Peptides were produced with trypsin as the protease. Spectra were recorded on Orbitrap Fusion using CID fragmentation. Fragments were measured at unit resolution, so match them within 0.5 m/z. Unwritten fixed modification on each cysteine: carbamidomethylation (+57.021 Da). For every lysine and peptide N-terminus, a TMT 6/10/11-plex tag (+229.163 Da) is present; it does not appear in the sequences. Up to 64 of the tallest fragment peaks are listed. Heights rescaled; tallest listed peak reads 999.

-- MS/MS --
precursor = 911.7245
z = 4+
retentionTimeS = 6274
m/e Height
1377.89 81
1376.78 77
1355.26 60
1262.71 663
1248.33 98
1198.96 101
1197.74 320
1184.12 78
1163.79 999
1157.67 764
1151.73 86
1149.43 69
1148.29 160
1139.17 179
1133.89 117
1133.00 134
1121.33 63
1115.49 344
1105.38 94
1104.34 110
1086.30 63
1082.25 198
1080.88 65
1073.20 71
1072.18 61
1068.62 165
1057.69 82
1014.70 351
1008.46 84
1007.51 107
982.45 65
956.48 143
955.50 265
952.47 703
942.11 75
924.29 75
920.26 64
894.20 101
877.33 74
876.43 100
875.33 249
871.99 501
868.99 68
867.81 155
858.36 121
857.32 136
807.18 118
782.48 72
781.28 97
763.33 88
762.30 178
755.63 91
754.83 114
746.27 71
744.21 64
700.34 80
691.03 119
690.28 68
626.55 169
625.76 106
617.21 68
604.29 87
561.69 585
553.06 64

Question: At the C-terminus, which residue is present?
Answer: R = arginine.

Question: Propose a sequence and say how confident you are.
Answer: ASSEGTIPQVQREEPAPEEEEPLLLQRPER (0.99)

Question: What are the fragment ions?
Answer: y9 2+ at 561.69 | b4 at 604.29 | b6 at 762.30 | b6 13C at 763.33 | b13 2+ at 807.18 | b7 at 875.33 | b7 13C at 876.43 | b15 2+ at 920.26 | y16 2+ at 952.47 | b16 2+ at 955.50 | y8-NH3 or y17-H2O 2+ at 1007.51 | b18 2+ at 1068.62 | y18-H2O 2+ at 1072.18 | y28 3+ at 1086.30 | y29 3+ at 1115.49 | b19 2+ at 1133.00 | b29 3+ at 1157.67 | b20 2+ at 1197.74

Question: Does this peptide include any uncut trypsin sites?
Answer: Yes: after R12 (1 in all).

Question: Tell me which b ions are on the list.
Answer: b4, b6, b7, b13, b15, b16, b18, b19, b20 and b29.